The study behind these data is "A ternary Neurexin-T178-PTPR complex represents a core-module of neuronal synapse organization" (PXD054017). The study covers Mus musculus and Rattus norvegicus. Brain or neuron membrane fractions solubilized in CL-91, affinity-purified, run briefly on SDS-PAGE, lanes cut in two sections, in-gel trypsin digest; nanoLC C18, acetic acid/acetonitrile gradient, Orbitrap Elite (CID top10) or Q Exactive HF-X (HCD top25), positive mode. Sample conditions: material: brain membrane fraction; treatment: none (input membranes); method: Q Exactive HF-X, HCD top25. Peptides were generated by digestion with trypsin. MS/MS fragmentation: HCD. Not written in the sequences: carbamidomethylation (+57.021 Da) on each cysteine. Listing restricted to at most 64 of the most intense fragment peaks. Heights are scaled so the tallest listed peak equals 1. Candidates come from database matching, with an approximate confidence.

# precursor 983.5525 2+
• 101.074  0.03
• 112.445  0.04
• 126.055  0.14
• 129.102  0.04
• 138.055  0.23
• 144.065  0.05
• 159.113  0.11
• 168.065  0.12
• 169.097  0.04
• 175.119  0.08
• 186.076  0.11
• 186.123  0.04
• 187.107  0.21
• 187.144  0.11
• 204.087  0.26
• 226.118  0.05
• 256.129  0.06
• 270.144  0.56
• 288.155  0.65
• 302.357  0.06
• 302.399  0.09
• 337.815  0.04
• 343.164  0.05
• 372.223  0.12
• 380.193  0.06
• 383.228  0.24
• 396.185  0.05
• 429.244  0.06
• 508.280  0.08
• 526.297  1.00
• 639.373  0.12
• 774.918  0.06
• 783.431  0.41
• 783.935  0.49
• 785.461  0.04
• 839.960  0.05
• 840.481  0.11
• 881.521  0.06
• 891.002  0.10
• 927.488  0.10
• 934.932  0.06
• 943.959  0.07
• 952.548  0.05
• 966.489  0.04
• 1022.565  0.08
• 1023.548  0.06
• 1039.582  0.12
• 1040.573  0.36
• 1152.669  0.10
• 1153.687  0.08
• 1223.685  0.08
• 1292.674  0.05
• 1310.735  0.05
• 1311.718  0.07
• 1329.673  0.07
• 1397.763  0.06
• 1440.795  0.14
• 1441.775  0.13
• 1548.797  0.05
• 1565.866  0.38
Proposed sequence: SVTLPASSALSANKIPGPQK
Confidence: 0.99
Other candidates: none found
PTMs: none; Chemical formula: C86H148N24O28; Monoisotopic mass: 1965.0895 Da; Cleavages seen: 14 of 19; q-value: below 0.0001; Protein's organism: Mus musculus; Order not fixed by the main ion series: S1-V2, P5-A6, N13-K14, P18-K20
Assignments: y1-H2O (129.102), a2 (159.113), b2-H2O (169.097), b2 (187.107), internal PQ (226.118), internal PAS (256.129), b3-H2O (270.144), b3 (288.155), internal PASS (343.164), y3 (372.223), internal PGPQ (380.193), b4-H2O (383.228), y4 (429.244), y5 (526.297), y6 (639.373), y16-NH3^2 (774.918), y16^2 (783.431), y16^2 isotope (783.935), y17^2 (839.960), y8 (881.521), y9 (952.548), y10-NH3 (1022.565), y10 (1039.582), y11 (1152.669), y11 isotope (1153.687), y12 (1223.685), y13 (1310.735), y14 (1397.763), b15 (1440.795), b15 isotope (1441.775), y16-NH3 (1548.797), y16 (1565.866)